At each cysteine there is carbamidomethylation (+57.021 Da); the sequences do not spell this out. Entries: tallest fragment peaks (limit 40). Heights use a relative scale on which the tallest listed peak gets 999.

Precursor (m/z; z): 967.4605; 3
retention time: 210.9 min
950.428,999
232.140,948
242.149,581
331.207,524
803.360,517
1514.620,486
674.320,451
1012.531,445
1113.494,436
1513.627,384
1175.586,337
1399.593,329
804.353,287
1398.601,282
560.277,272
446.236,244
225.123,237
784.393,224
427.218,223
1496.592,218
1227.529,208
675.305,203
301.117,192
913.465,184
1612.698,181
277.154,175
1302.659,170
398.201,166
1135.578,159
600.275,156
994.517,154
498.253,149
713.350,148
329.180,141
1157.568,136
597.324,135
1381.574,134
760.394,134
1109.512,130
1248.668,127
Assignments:
ion	m/z
b2-NH3	225.123
y2	232.140
b2	242.149
internal YL	277.154
b3	329.180
y3	331.207
b4-H2O	398.201
internal PLTD	427.218
y4	446.236
internal PLTDA	498.253
y5	560.277
internal PLTDAV	597.324
y6	674.320
y7	803.360
b9	913.465
y8	950.428
b10-H2O	994.517
b10	1012.531
y9	1113.494
b11-H2O	1157.568
b11	1175.586
y10	1227.529
y12-NH3	1381.574
y12	1398.601
y12 13C	1399.593
y13-NH3	1496.592
y13	1513.627
y13 13C	1514.620
y14	1612.698
Peptide matches: {"LQSSPLTDAVYLVDGNNYFENNDVGR": 0.99}
Modifications: none
Monoisotopic mass: 2899.3624 Da
Share of listed intensity explained: 83%
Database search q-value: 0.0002

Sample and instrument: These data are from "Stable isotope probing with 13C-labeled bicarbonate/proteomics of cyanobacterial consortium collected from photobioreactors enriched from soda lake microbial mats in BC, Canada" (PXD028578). In terms of species, the sample is from Phormidium sp. OSCR. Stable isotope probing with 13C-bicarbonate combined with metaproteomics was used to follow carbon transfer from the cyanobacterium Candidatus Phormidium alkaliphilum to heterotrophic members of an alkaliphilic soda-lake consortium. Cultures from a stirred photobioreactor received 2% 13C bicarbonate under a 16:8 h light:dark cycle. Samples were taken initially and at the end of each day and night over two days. Proteins were subjected to digestion with trypsin. Mass spectrometer: Q Exactive. Fragmentation method: HCD.